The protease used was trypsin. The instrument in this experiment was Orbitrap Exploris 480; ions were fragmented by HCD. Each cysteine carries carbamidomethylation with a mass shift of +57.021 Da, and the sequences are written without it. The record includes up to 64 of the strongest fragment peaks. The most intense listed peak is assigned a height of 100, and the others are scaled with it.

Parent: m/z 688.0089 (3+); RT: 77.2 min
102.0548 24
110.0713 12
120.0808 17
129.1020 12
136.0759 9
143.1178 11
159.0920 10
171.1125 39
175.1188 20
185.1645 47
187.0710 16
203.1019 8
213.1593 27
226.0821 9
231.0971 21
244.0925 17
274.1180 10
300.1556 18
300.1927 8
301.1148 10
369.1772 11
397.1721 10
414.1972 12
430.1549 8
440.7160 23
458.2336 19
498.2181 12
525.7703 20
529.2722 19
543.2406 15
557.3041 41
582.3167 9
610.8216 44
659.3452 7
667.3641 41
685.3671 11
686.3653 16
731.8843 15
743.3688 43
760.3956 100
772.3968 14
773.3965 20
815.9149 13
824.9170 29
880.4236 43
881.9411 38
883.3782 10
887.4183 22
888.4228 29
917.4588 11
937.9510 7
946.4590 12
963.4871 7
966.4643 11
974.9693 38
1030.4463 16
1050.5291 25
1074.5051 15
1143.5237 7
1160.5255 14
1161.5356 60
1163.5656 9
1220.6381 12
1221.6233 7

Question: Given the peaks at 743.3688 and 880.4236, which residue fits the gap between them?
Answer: The residue mass of histidine (H) is 137.0589, which matches the gap of 137.0548.

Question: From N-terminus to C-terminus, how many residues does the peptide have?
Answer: Number of residues: 20.

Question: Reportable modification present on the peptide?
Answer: No modification to report.

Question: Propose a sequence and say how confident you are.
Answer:
1) LGENEGELGLGIHGEPGVER: firm

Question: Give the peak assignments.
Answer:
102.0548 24 Imm-E
110.0713 12 Imm-H
120.0808 17 unknown
129.1020 12 unknown
136.0759 9 unknown
143.1178 11 a2
159.0920 10 unknown
171.1125 39 b2
175.1188 20 y1
185.1645 47 unknown
187.0710 16 int. GE
203.1019 8 unknown
213.1593 27 unknown
226.0821 9 int. EN-H2O
231.0971 21 unknown
244.0925 17 int. EN
274.1180 10 unknown
300.1556 18 b3
300.1927 8 unknown
301.1148 10 int. GEN
369.1772 11 unknown
397.1721 10 b4-NH3
414.1972 12 b4
430.1549 8 int. GENE
440.7160 23 y8²⁺
458.2336 19 unknown
498.2181 12 unknown
525.7703 20 y10²⁺
529.2722 19 unknown
543.2406 15 b5
557.3041 41 y5
582.3167 9 y11²⁺
610.8216 44 y12²⁺
659.3452 7 unknown
667.3641 41 y13²⁺
685.3671 11 unknown
686.3653 16 unknown
731.8843 15 y14²⁺
743.3688 43 y7
760.3956 100 y15²⁺
772.3968 14 unknown
773.3965 20 unknown
815.9149 13 y16-H2O²⁺
824.9170 29 y16²⁺
880.4236 43 y8
881.9411 38 y17²⁺
883.3782 10 unknown
887.4183 22 unknown
888.4228 29 unknown
917.4588 11 unknown
937.9510 7 y18-NH3²⁺
946.4590 12 y18²⁺
963.4871 7 unknown
966.4643 11 y19-NH3²⁺
974.9693 38 y19²⁺
1030.4463 16 unknown
1050.5291 25 y10
1074.5051 15 unknown
1143.5237 7 unknown
1160.5255 14 unknown
1161.5356 60 unknown
1163.5656 9 unknown
1220.6381 12 y12
1221.6233 7 unknown
Likely interfering peptide: VISWDSGVAPEGR (2+), giving 213.16 [b2] | 300.19 [b3] | 458.23 [y4] | 529.27 [y5] | 772.40 [y8] | 887.42 [y9] | 1160.53 [y11]